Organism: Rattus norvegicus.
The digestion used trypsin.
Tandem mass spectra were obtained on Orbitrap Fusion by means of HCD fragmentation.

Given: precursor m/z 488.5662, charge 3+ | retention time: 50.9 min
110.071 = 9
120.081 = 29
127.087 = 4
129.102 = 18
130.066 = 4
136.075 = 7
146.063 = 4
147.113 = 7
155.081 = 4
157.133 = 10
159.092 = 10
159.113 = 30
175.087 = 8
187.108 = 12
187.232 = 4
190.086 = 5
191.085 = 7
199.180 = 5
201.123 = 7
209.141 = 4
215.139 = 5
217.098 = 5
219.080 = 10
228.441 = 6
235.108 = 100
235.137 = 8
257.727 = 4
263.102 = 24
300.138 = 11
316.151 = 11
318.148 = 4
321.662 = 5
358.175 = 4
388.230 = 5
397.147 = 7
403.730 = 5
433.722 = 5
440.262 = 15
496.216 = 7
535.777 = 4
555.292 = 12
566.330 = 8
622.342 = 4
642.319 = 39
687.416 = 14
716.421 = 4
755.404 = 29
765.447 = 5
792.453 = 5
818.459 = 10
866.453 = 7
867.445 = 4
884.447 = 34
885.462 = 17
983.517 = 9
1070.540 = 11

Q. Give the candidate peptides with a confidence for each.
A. DFMSVELSDGHVK [0.99]

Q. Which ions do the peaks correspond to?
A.
mz,ion
110.071,imm H
120.081,imm F
129.102,y1-H2O
147.113,y1
159.113,SV-CO internal
187.108,SV internal
191.085,MS-CO internal
201.123,LS internal
219.080,MS internal
235.108,a2
263.102,b2
300.138,MSV-H2O internal
316.151,SVE internal
318.148,MSV internal
321.662,y6 2+
397.147,SDGH internal
433.722,y8-H2O 2+
440.262,y4
535.777,y10 2+
555.292,y5
642.319,y6
755.404,y7
884.447,y8
983.517,y9
1070.540,y10

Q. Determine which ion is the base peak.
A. m/z: 235.108 | Ion: a2 | Description: the first 2 residues (DF), charge 1+, minus CO

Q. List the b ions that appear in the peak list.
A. b2.